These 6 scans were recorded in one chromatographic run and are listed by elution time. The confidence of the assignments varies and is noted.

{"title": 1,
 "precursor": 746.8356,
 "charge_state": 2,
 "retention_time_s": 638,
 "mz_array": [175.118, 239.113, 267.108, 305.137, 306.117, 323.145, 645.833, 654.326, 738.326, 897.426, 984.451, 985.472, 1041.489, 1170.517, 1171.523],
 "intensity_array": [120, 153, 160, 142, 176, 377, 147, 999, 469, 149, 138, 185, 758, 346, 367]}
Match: unassigned

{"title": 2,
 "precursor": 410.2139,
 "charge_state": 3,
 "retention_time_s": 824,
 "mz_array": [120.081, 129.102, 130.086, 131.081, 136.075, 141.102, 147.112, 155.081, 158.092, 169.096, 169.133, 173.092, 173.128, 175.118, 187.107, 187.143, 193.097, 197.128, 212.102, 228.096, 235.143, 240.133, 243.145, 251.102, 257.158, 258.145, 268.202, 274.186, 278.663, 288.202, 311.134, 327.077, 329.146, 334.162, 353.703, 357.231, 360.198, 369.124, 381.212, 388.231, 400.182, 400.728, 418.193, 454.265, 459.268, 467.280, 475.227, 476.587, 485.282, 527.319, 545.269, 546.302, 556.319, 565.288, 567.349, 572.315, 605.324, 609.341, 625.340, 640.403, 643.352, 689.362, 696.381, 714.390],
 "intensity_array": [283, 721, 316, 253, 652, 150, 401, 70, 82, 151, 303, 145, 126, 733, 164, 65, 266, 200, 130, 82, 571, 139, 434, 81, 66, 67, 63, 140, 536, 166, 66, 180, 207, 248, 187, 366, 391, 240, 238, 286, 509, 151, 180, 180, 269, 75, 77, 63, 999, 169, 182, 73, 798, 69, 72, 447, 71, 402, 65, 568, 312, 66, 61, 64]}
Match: (cam)-TSTAPAASPNVR (confidence 70%)
Peak assignments: 175.118 y1; 274.186 y2; 388.231 y3; 485.282 y4; 243.145 y4²⁺; 572.315 y5; 643.352 y6; 714.390 y7; 418.193 b4; 158.092 y1-NH3; 257.158 y2-NH3; 625.340 y6-H2O; 696.381 y7-H2O; 228.096 b2-H2O; 329.146 b3-H2O; 400.182 b4-H2O; 131.081 a1; 240.133 internal APA

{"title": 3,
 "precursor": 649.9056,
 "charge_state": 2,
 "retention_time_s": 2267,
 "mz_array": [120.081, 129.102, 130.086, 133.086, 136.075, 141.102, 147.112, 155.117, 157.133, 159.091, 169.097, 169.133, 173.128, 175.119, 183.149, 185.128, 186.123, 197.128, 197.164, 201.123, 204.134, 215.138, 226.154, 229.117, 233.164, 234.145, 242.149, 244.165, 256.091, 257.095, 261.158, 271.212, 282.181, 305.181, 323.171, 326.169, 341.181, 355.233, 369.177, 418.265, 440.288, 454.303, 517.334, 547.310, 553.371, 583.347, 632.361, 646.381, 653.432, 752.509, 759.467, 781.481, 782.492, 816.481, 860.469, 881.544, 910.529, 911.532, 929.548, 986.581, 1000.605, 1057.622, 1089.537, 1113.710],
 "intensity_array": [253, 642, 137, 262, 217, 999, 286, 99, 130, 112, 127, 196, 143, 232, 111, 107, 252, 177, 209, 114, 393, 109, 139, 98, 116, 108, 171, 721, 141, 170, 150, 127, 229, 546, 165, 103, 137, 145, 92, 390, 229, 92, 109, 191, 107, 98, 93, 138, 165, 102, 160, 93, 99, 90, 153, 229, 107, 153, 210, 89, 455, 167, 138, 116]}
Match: unidentified

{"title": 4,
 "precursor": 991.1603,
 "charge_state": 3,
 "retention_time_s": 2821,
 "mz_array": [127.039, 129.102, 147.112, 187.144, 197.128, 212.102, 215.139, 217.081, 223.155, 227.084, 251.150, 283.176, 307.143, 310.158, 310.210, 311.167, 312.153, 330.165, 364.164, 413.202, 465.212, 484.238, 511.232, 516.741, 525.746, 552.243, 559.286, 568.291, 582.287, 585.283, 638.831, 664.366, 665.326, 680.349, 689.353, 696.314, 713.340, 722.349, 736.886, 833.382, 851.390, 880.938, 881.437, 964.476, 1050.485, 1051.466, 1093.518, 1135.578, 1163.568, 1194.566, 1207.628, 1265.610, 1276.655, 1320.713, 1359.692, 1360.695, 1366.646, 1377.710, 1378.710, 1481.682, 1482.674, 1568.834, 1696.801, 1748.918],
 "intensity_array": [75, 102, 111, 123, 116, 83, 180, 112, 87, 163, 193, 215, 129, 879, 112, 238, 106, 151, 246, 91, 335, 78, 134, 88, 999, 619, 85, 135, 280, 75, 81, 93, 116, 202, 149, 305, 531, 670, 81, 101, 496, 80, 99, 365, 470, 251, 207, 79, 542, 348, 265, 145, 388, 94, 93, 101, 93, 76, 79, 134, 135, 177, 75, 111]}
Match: HLMEGQK(bio)IITLDTATEIEGLSTGC(cam)K (confidence 90%)
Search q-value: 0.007
Peak assignments: 147.112 y1; 307.143 y2; 364.164 y3; 465.212 y4; 552.243 y5; 665.326 y6; 722.349 y7; 851.390 y8; 964.476 y9; 1093.518 y10; 1194.566 y11; 1265.610 y12; 1366.646 y13; 1481.682 y14; 251.150 b2; 511.232 b4; 696.314 b6; 1050.485 b7; 525.746 b7²⁺; 1163.568 b8; 582.287 b8²⁺; 1276.655 b9; 638.831 b9²⁺; 1377.710 b10; 689.353 b10²⁺; 129.102 y1-H2O; 833.382 y8-H2O; 516.741 b7-H2O²⁺; 1359.692 b10-H2O; 680.349 b10-H2O²⁺; 736.886 b11-H2O²⁺; 880.938 b14-NH3²⁺; 223.155 a2; 1135.578 a8; 187.144 internal IT-CO; 197.128 internal IT-H2O; 215.139 internal IT; 217.081 internal DT; 312.153 internal TLD-H2O; 330.165 internal TLD; 881.437 b14-NH3²⁺ isotope; 1360.695 b10-H2O isotope; 1378.710 b10 isotope; 1482.674 y14 isotope

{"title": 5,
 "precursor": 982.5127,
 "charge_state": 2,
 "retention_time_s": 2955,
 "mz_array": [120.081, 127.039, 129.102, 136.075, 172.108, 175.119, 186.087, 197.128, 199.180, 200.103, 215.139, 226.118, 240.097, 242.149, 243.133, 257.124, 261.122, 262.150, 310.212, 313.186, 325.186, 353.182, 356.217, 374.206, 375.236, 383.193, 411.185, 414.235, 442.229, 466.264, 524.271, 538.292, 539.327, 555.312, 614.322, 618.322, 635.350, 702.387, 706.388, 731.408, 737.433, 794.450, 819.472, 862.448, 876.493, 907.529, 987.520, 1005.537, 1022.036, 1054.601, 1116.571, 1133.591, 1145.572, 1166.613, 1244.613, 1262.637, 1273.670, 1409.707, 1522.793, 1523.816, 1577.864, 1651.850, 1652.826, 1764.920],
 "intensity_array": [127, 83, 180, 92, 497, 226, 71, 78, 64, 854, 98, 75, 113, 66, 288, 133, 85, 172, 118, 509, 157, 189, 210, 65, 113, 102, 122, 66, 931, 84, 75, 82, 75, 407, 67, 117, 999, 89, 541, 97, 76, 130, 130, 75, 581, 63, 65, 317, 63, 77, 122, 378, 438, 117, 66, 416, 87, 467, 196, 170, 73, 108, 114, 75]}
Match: (cam)-AALELFEQEGLAPYLSR (confidence 75%)
Peak assignments: 175.119 y1; 262.150 y2; 375.236 y3; 538.292 y4; 635.350 y5; 706.388 y6; 819.472 y7; 876.493 y8; 1005.537 y9; 1133.591 y10; 1262.637 y11; 1409.707 y12; 1522.793 y13; 1651.850 y14; 1764.920 y15; 200.103 b2; 313.186 b3; 442.229 b4; 555.312 b5; 702.387 b6; 618.322 y5-NH3; 987.520 y9-H2O; 1116.571 y10-NH3; 1244.613 y11-H2O; 172.108 a2; 414.235 a4; 215.139 internal LE-CO; 242.149 internal GLA; 243.133 internal LE; 261.122 internal PY; 356.217 internal LEL; 374.206 internal PYL; 120.081 imm. F; 136.075 imm. Y

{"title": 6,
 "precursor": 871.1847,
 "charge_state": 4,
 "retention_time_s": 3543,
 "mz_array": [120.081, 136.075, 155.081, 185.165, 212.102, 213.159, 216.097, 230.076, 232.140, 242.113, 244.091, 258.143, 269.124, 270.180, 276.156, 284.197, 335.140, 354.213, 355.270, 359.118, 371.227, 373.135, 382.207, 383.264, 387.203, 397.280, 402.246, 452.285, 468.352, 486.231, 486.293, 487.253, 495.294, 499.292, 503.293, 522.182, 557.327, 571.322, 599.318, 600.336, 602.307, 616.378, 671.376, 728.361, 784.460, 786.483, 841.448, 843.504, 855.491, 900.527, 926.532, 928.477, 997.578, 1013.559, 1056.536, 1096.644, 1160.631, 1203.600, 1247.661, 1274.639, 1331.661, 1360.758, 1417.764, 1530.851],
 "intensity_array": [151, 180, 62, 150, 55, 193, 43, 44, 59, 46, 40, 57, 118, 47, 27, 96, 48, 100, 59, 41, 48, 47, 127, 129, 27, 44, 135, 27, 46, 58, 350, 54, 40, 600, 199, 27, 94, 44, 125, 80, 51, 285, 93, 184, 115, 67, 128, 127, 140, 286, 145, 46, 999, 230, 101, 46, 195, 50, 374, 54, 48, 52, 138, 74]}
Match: PGSPFLELSQFAGYQLYDNEEVPGGGIITGIGR (confidence 99%)
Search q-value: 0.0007
Peak assignments: 232.140 y2; 402.246 y4; 503.293 y5; 616.378 y6; 786.483 y8; 843.504 y9; 900.527 y10; 997.578 y11; 499.292 y11²⁺; 1096.644 y12; 155.081 b2; 242.113 b3; 486.231 b5; 599.318 b6; 728.361 b7; 841.448 b8; 928.477 b9; 1056.536 b10; 1203.600 b11; 1274.639 b12; 1331.661 b13; 571.322 a6; 212.102 internal PGG; 216.097 internal SQ; 230.076 internal DN; 244.091 internal NE; 269.124 internal PGGG; 284.197 internal GII; 359.118 internal DNE; 373.135 internal NEE; 382.207 internal PGGGI; 487.253 internal PFLE; 495.294 internal PGGGII; 522.182 internal YDNE; 600.336 internal PFLEL; 120.081 imm. F; 136.075 imm. Y

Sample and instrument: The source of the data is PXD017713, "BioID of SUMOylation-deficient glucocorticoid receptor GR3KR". organism=Homo sapiens. Sample details: strain: Flp-In 293 T-REx; material: cells; genotype: BirA*-GR3KR SUMOylation-deficient glucocorticoid receptor (K277,293,703R), tetracycline-inducible; treatment: dexamethasone; time: 6 h; extract: Strep-Tactin biotin pull-down. The proteins underwent trypsin digestion. Mass spectrometer LTQ Orbitrap Elite, fragmentation HCD.